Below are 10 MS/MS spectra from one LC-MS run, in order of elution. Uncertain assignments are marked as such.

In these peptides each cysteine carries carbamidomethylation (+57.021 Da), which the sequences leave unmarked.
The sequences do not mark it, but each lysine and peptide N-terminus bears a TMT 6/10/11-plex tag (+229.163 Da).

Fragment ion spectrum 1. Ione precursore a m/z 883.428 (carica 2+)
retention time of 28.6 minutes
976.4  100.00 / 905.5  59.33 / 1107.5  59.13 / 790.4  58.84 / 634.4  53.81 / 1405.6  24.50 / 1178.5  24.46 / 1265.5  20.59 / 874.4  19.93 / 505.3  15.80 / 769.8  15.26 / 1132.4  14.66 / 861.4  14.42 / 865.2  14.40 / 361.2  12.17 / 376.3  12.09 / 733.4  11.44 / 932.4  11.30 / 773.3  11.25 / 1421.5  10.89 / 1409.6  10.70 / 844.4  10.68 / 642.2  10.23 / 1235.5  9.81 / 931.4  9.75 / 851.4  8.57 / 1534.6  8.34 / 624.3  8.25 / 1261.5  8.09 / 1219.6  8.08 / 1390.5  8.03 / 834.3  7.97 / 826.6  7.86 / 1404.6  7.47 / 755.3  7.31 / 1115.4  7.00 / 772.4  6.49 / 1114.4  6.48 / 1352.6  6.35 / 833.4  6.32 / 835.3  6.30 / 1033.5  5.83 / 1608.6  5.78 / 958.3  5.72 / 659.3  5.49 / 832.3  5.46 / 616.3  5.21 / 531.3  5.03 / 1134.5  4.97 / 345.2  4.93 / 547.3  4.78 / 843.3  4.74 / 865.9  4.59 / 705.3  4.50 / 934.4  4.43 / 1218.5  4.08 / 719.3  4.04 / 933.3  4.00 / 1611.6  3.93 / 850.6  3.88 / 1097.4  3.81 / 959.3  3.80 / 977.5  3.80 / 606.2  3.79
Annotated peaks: y3 at 361.2, y5 at 547.3, y7 at 733.4, y8 at 834.3, b1 at 345.2, b3 at 531.3, b5 at 719.3, b6 at 832.3, b7 at 931.4, b10 at 1218.5, b12 at 1404.6, y6-NH3 at 659.3, y11-H2O at 1115.4
Likeliest peptide: DGETSLVTGEADEGR as its M+1 isotope, 90%
Modifications: only the fixed ones | Molecular formula: C68[13C]4H118N19[15N]O31 | Cleavages seen: 8 of 14 | Organism: Homo sapiens

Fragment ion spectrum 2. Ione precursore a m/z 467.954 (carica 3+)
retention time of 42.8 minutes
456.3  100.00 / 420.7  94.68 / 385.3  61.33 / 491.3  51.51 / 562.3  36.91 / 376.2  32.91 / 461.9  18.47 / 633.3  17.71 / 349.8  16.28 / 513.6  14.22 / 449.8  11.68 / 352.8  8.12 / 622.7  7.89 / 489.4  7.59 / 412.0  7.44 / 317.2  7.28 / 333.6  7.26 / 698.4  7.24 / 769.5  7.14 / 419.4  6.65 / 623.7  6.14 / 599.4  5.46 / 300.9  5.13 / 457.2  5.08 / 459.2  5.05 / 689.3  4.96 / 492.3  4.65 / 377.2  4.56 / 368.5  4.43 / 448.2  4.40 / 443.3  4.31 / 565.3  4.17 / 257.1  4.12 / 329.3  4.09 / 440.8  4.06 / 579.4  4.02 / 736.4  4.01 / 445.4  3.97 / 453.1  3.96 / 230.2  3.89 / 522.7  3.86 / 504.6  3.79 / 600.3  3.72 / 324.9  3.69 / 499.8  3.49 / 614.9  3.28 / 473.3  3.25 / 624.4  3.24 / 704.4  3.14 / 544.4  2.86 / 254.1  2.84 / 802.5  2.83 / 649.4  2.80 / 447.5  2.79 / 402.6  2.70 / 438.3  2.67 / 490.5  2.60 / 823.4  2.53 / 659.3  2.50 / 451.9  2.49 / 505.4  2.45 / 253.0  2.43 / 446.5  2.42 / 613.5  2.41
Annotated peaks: y1 at 376.2, y2 at 491.3, y3 at 562.3, y4 at 633.3, y5 at 704.4, y5++ at 352.8, b4 at 599.4, b5 at 698.4, b5++ at 349.8, b6 at 769.5, b6++ at 385.3, b7++ at 420.7, b8++ at 456.3, b9++ at 513.6, a3 at 443.3, prec-H2O+++ at 461.9, y1 isotope at 377.2, y2 isotope at 492.3
Likeliest peptide: IAGQVAAAN(deam)K, 99%
Modifications: deamidation on N9 | Molecular formula: C56[13C]8H110N14[15N]2O18 | Cleavages seen: 6 of 9 | Organism: Homo sapiens

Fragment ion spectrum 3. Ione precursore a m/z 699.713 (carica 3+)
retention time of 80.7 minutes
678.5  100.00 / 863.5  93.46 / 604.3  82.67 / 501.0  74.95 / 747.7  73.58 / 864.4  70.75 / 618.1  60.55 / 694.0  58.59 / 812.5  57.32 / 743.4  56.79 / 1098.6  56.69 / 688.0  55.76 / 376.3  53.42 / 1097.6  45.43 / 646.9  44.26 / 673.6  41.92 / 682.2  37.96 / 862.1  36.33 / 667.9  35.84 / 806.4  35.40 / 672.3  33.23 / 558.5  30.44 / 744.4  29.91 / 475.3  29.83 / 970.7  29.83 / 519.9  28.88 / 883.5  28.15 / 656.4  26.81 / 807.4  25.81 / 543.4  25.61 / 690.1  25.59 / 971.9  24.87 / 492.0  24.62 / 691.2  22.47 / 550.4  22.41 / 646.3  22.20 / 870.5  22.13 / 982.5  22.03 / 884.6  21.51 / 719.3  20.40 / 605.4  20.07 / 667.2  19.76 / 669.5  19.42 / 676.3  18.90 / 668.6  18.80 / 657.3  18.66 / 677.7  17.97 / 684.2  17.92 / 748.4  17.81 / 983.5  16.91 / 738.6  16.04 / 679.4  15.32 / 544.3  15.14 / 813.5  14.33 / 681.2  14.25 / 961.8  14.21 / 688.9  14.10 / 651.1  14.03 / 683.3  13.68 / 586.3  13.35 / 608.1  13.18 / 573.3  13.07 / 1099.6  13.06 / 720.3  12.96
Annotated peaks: y1 at 376.3, y2 at 475.3, y3 at 604.3, y4 at 719.3, y5 at 806.4, y6 at 863.5, y8++ at 558.5, y9++ at 608.1, b3 at 543.4, b4 at 656.4, b5 at 743.4, b6 at 812.5, b7 at 883.5, b8 at 982.5, b8++ at 492.0, b9 at 1097.6, b10++ at 618.1, b11++ at 646.3, b12++ at 690.1, b13++ at 747.7, y3-H2O at 586.3, b13-H2O++ at 738.6, prec-H2O+++ at 694.0, y3 isotope at 605.4, b5 isotope at 744.4, b6 isotope at 813.5, b8 isotope at 983.5
Likeliest peptide: EALLSS(-h2o)AVDHGSDEVK, 80%

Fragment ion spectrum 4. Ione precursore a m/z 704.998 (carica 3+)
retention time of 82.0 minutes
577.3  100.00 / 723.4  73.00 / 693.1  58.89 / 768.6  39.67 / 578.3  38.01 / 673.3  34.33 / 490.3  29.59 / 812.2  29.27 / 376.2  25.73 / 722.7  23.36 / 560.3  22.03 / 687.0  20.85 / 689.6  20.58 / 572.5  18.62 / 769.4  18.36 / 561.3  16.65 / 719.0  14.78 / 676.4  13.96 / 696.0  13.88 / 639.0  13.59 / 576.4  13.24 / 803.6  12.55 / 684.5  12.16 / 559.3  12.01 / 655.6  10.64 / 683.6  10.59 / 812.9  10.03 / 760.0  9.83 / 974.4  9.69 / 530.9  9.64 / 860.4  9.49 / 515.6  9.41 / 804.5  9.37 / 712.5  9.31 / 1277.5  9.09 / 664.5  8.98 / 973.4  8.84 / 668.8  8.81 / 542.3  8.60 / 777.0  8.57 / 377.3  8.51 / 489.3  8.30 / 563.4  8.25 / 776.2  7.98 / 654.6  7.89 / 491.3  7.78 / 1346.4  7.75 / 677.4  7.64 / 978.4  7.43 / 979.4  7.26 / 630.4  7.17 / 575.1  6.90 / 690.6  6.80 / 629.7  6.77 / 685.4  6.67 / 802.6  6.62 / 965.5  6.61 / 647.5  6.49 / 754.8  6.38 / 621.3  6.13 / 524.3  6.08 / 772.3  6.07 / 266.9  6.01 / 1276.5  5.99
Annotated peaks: y1 at 376.2, y2 at 490.3, y3 at 577.3, y4 at 676.4, b2 at 524.3, b3 at 684.5, b6 at 973.4, b7++ at 530.9, b9 at 1276.5, b9++ at 639.0, b10++ at 719.0, b11++ at 768.6, b12++ at 812.2, y3-H2O at 559.3, y3-NH3 at 560.3, b9-H2O++ at 629.7, y2 isotope at 491.3, y3 isotope at 578.3, y4 isotope at 677.4, b3 isotope at 685.4
Likeliest peptide: FFCSSDSTDCVSNK as its M+1 isotope, 99%
Modifications: only the fixed ones | Molecular formula: C83[13C]8H140N20[15N]2O31S2 | Cleavages seen: 9 of 13 | Organism: Homo sapiens

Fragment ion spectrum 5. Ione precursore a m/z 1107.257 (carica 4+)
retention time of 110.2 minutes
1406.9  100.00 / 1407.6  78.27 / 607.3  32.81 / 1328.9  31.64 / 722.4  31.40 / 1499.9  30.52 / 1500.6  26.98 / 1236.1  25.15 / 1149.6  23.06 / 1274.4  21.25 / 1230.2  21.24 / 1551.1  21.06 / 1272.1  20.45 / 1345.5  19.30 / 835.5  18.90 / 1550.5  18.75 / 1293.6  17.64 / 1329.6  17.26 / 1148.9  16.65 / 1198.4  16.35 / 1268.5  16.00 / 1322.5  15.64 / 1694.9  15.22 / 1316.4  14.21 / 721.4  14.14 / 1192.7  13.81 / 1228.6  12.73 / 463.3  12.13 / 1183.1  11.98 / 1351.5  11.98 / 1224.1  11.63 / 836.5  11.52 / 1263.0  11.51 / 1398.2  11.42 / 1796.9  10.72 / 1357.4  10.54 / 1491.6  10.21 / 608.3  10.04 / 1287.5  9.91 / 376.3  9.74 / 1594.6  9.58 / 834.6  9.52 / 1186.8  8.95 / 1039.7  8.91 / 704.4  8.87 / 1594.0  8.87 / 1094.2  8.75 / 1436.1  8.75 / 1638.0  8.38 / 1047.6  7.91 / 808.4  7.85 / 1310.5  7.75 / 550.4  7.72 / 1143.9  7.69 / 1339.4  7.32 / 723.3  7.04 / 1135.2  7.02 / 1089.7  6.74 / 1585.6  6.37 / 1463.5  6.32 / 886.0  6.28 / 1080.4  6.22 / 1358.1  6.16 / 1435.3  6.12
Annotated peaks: y1 at 376.3, y2 at 463.3, y3 at 550.4, y4 at 607.3, y5 at 721.4, y6 at 834.6, b7 at 1047.6, b8 at 1148.9, b19++ at 1228.6, b20++ at 1272.1, b21++ at 1328.9, b22++ at 1358.1, b23++ at 1406.9, b24++ at 1436.1, b25++ at 1499.9, b26++ at 1551.1, b27++ at 1594.6, b28++ at 1638.0, b29++ at 1694.9, b31++ at 1796.9, y5-NH3 at 704.4, b23-H2O++ at 1398.2, y4 isotope at 608.3
Likeliest peptide: SQQVNNFTSN(deam)DVDMETDHYSNGVGETSSNGFLNGSSK, 20% or SQQVNNFTSNDVDMETDHYSN(deam)GVGETSSNGFLNGSSK, 15% or SQQVN(deam)NFTSNDVDMETDHYSNGVGETSSNGFLNGSSK, 10% or SQQVNN(deam)FTSNDVDMETDHYSNGVGETSSNGFLNGSSK, 10%
Same sequence; the site is what is uncertain.

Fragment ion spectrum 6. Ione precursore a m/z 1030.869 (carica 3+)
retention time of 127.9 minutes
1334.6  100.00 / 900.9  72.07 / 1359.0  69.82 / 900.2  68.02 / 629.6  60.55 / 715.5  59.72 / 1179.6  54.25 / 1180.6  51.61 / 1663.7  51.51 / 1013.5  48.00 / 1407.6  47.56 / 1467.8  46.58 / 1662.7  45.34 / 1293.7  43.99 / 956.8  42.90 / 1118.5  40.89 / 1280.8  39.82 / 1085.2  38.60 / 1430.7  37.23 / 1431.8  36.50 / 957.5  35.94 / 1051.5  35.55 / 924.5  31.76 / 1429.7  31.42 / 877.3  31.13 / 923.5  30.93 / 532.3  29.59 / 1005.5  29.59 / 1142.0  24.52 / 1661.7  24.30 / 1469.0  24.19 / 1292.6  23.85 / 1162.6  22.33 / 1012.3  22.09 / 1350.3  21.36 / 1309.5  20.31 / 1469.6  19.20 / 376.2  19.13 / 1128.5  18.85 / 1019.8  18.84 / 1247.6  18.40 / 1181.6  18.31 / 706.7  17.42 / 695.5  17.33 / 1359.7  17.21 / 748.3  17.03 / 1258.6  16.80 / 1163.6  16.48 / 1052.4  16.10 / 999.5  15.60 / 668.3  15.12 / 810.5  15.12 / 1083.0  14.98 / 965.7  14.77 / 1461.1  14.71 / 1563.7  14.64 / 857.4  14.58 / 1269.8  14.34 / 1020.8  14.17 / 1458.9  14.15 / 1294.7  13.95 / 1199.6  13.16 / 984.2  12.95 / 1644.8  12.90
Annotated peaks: y1 at 376.2, y3 at 532.3, y4 at 695.5, y6 at 923.5, y7 at 1051.5, y8 at 1179.6, y9 at 1292.6, y10 at 1429.7, y10++ at 715.5, y18++ at 1118.5, b4 at 668.3, b14 at 1661.7, b15++ at 900.2, b16++ at 956.8, b19++ at 1142.0, y8-NH3 at 1162.6, b8 or b17-NH3++ at 1012.3, y7 isotope at 1052.4, y8-NH3 isotope at 1163.6
Likeliest peptide: PNLNSTGVNMMSSVHLQQNNYGVK, 99%
Modifications: only the fixed ones | Molecular formula: C126[13C]8H218N36[15N]2O41S2 | Cleavages seen: 11 of 23 | Organism: Homo sapiens

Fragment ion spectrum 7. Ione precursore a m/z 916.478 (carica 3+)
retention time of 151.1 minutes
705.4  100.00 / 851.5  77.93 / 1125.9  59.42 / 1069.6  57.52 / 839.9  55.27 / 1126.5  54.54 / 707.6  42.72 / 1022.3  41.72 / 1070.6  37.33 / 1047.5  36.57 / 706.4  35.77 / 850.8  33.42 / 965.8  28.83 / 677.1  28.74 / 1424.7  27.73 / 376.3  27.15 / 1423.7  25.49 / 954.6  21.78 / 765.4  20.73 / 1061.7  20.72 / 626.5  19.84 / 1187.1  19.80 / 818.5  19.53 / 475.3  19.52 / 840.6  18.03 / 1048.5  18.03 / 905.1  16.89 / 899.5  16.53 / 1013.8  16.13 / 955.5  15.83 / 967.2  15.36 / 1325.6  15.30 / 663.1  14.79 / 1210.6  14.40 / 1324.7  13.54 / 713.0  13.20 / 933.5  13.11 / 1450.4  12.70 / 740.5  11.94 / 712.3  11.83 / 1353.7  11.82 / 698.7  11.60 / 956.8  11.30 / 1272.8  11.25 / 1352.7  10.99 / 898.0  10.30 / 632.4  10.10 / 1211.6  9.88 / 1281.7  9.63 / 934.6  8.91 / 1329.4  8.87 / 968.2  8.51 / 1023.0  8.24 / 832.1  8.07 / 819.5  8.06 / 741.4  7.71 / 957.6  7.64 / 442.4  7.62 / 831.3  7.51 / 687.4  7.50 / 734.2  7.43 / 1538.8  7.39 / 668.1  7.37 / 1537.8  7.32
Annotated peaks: y1 at 376.3, y2 at 475.3, y4 at 705.4, y5 at 818.5, y6 at 933.5, y7 at 1047.5, y8 at 1210.6, y9 at 1324.7, y9++ at 663.1, y10++ at 698.7, y11++ at 734.2, y13++ at 839.9, y17++ at 1061.7, b2 at 442.4, b4 at 626.5, b5 at 740.5, b7 at 954.6, b8 at 1069.6, b10 at 1281.7, b11 at 1352.7, b11++ at 677.1, b12 at 1423.7, b12++ at 712.3, b13 at 1537.8, b14++ at 850.8, b16++ at 965.8, b17++ at 1022.3, y4-H2O at 687.4, b10-H2O++ at 632.4, b11-H2O++ at 668.1, y4 isotope at 706.4, y5 isotope at 819.5, y6 isotope at 934.6, b7 isotope at 955.5, y7 isotope at 1048.5, b8 isotope at 1070.6, y8 isotope at 1211.6, b12 isotope at 1424.7, b13 isotope at 1538.8
Likeliest peptide: VIAINVDDPDAANYNDIN(deam)DVK, 95%
Modifications: deamidation on N18 | Molecular formula: C114[13C]8H193N27[15N]2O42 | Cleavages seen: 15 of 20 | Organism: Homo sapiens

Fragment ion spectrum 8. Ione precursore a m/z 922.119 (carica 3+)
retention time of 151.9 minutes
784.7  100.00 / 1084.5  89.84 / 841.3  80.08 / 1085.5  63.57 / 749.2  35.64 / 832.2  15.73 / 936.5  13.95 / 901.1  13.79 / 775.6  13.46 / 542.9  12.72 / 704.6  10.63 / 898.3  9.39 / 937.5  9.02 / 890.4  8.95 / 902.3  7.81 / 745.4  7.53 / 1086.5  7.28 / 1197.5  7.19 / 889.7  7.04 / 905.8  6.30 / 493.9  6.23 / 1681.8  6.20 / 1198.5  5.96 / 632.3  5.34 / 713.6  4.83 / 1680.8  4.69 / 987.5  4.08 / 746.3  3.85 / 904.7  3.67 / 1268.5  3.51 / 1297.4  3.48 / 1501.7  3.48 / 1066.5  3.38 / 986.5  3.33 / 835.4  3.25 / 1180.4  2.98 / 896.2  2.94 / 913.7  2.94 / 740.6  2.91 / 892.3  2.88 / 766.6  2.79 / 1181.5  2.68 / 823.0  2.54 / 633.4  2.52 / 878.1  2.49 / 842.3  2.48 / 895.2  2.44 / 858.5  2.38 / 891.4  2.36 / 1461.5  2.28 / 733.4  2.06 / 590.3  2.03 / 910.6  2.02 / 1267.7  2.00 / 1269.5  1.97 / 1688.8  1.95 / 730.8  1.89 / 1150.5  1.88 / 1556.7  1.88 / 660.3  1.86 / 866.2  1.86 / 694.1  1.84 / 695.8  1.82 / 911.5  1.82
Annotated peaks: y8 at 890.4, y9 at 987.5, y10 at 1084.5, y10++ at 542.9, y11 at 1197.5, y12 at 1268.5, b4 at 590.3, b7 at 835.4, b8 at 936.5, b11 at 1267.7, b13++ at 713.6, b14++ at 749.2, b15++ at 784.7, b16 at 1680.8, b16++ at 841.3, y10-H3PO4 at 986.5, y10-H2O at 1066.5, y10-H3PO4++ at 493.9, b13-H2O++ at 704.6, b15-H2O++ at 775.6, b16-H2O++ at 832.2, y8 isotope at 891.4, b8 isotope at 937.5, y10 isotope at 1085.5, y11 isotope at 1198.5, y12 isotope at 1269.5
Likeliest peptide: VSSSSGTTPFSSAAALPPGSYAS(ph)LGR, 70% or VSSSSGTTPFSSAAALPPGS(ph)YASLGR, 10% or VSSSSGTTPFSSAAALPPGSY(ph)ASLGR, 10%
Same sequence; the site is what is uncertain.
Organism: Homo sapiens

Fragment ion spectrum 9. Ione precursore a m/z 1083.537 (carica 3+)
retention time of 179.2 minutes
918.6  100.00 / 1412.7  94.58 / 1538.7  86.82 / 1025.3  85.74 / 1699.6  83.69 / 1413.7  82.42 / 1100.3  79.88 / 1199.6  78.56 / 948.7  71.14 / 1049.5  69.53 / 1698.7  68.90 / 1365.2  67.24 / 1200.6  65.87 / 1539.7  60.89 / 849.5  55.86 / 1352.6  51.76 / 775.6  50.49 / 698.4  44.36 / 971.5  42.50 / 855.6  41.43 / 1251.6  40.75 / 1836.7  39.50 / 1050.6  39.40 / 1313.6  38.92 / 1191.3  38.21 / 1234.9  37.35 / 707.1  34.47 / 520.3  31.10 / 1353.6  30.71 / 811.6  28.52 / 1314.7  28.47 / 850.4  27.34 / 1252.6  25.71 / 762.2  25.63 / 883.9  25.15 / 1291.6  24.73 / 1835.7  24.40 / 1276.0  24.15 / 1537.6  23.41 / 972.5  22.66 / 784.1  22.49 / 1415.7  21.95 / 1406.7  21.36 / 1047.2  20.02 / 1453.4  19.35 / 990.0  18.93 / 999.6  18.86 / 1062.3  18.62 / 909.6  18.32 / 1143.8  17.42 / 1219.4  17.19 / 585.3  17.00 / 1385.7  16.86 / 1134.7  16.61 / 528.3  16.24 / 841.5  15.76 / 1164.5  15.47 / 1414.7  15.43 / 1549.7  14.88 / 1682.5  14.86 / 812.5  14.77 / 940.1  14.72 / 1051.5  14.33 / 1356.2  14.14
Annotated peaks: y4 at 520.3, y7 at 849.5, y9 at 1049.5, y10 at 1164.5, y11 at 1251.6, y12 at 1352.6, y14 at 1538.7, y15 at 1698.7, y16 at 1835.7, y16++ at 918.6, y18++ at 1025.3, y21++ at 1219.4, y22++ at 1276.0, y26++ at 1453.4, b3 at 528.3, b4 at 585.3, b5 at 698.4, b6 at 811.6, b7 at 971.5, b9 at 1199.6, b10 at 1313.6, b11 at 1412.7, b12 at 1549.7, b12++ at 775.6, b13++ at 855.6, b14++ at 883.9, b15++ at 948.7, b18++ at 1100.3, b19++ at 1143.8, b26++ at 1537.6, y16-H2O++ at 909.6, b16-H2O++ at 990.0, b19-H2O++ at 1134.7, b24++ or y25-H2O++ at 1415.7, b6 isotope at 812.5, y7 isotope at 850.4, b7 isotope at 972.5, y9 isotope at 1050.6, b9 isotope at 1200.6, y11 isotope at 1252.6, b10 isotope at 1314.7, y12 isotope at 1353.6, b11 isotope at 1413.7, y14 isotope at 1539.7, y15 isotope at 1699.6
Likeliest peptide: IGQGILCIDNVHCGETSDSISLETPFR as its M+1 isotope, 70% or IGQGILCIDN(deam)VHCGETSDSISLETPFR, 25%
The extra dalton could be deamidation or an isotope peak.
Organism: Homo sapiens

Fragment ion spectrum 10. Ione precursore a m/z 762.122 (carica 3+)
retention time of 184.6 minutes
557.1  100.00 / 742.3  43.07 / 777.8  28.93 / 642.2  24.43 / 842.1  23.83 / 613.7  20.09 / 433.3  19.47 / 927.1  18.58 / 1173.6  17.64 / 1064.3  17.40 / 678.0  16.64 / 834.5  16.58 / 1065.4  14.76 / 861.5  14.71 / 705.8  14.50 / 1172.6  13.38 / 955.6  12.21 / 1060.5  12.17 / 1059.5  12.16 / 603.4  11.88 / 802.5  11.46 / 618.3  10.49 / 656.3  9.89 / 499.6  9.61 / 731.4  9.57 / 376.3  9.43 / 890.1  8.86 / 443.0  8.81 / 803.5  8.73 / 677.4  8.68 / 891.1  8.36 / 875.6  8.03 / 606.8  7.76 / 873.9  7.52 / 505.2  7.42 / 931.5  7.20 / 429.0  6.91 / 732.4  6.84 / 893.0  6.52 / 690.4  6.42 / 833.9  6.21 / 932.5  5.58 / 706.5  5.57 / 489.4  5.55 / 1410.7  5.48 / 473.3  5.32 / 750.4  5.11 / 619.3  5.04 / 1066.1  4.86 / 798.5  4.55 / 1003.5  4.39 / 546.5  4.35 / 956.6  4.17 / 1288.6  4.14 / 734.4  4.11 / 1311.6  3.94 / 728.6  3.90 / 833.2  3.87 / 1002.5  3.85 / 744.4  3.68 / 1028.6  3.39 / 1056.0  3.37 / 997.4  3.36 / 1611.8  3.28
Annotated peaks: y4 at 505.2, y5 at 618.3, y6 at 731.4, y7 at 802.5, y8 at 931.5, y9 at 1002.5, y10 at 1059.5, y11 at 1172.6, b4++ at 443.0, b5++ at 499.6, b6++ at 557.1, b7++ at 613.7, b8++ at 642.2, b9++ at 677.4, b10++ at 742.3, b11++ at 777.8, b12++ at 833.9, y5 isotope at 619.3
Likeliest peptide: SKPILDLGAEALIMQAR, 99%
Modifications: only the fixed ones | Molecular formula: C96[13C]8H180N24[15N]2O28S | Cleavages seen: 10 of 16 | Organism: Homo sapiens

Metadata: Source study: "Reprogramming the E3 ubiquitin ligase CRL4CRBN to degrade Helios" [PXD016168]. Material from Homo sapiens was analysed. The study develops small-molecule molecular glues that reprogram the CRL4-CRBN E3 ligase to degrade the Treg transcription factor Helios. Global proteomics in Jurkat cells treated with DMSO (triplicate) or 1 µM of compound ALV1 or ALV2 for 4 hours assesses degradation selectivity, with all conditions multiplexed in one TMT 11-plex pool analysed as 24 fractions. Conditions of this sample: run type: fraction series; strain: Jurkat; material: cells; health: T-cell acute lymphoblastic leukemia cell line; time: 4 hours; tmt channels: vehicle (DMSO) x3, ALV1 1 µM, ALV2 1 µM; fraction: 1. Protein cleavage by trypsin. Spectra from Orbitrap Fusion Lumos, fragmentation method CID. Fragment masses are of low resolution, good to about 0.5 m/z.